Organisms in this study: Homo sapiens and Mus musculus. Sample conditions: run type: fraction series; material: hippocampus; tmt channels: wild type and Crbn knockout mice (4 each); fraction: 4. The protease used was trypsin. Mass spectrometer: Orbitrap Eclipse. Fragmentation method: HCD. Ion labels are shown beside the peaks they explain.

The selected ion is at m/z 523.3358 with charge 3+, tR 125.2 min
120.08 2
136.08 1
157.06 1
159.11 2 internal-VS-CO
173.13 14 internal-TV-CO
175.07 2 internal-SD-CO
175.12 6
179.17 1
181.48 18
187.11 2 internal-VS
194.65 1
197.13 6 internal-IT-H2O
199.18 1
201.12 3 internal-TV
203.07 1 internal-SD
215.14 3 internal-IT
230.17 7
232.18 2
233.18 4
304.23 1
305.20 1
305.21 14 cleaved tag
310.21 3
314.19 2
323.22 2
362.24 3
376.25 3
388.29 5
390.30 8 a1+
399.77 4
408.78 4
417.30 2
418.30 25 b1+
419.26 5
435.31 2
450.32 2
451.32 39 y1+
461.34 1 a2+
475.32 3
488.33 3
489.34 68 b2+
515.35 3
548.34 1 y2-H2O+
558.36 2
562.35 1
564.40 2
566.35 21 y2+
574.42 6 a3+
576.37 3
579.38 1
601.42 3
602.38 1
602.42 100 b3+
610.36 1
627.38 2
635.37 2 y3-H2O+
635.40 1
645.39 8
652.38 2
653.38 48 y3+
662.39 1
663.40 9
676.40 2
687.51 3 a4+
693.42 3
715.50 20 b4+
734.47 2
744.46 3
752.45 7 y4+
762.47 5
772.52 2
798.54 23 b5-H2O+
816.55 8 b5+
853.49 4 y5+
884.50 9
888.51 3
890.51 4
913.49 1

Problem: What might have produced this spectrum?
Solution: [TMTpro]-IALITVSDK[TMTpro] [secure]